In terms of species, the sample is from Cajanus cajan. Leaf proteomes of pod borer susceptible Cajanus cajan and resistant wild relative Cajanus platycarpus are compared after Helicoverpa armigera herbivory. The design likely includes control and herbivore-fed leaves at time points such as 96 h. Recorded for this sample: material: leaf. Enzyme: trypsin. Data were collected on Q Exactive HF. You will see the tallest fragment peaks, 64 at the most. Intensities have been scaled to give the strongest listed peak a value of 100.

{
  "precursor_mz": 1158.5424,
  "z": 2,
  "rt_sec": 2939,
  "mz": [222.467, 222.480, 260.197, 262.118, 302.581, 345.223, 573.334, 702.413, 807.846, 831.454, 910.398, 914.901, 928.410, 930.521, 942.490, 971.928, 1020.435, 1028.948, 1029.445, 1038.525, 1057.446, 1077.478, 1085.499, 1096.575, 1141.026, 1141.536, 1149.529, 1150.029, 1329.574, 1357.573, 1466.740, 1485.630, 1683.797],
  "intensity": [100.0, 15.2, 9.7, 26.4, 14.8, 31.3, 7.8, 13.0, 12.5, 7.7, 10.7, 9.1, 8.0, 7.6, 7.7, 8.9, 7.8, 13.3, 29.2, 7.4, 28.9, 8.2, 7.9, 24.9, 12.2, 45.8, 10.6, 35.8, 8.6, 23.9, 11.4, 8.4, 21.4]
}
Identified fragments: {"y2": 260.197, "y6": 702.413, "y7": 831.454, "y9": 1096.575, "y14": 1683.797, "b2": 262.118, "b8": 928.410, "b9": 1057.446, "b11": 1357.573, "b12": 1485.630, "b13++": 807.846, "b15++": 914.901, "b16++": 971.928, "b17++": 1028.948, "b18++": 1085.499, "y8-NH3": 942.490, "b8-H2O": 910.398, "b17-NH3++": 1020.435, "a11": 1329.574, "precursor-H2O++": 1149.529, "precursor-NH3++": 1150.029, "b17++ 13C": 1029.445}
Likeliest peptide: FNFSHGTHEYHQETLNNLK 99%
Chemical formula: C103H146N30O32; Explained intensity: 56%; Protein match: Pyruvate kinase (KK1_036361, A0A151RI83); Protein positions: 51-69; Organism: Cajanus cajan; Observed mass: 2315.070 Da